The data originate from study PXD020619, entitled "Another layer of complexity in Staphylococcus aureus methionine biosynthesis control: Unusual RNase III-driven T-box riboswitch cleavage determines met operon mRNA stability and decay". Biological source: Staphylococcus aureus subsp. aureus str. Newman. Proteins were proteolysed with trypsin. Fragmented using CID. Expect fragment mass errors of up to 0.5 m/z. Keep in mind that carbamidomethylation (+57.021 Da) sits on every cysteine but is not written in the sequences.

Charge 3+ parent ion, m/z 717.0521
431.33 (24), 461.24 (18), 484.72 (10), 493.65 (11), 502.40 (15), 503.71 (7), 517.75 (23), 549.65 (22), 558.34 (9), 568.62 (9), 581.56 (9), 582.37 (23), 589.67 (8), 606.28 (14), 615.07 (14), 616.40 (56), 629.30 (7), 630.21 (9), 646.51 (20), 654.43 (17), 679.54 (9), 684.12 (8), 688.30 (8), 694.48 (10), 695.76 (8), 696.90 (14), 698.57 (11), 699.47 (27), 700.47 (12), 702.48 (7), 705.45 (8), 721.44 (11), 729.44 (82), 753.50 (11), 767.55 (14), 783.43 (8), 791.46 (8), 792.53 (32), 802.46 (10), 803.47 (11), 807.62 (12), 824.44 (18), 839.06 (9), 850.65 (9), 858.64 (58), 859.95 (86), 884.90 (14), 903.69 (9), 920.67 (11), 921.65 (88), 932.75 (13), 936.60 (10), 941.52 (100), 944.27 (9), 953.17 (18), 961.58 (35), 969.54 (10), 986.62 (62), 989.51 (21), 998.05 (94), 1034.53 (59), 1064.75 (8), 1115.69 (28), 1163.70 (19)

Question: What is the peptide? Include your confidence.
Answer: NIDK(+8)EIAEIEQEINAYLK(+8) - near certain

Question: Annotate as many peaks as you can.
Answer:
431.33	y3
502.40	y4
616.40	y5
729.44	y6
858.64	y7
986.62	y8
1115.69	y9
558.34	y9++
615.07	y10++
679.54	y11++
961.58	y16++
721.44	b6
792.53	b7
921.65	b8
1034.53	b9
1163.70	b10
582.37	b10++
646.51	b11++
767.55	b13++
824.44	b14++
859.95	b15++
941.52	b16++
998.05	b17++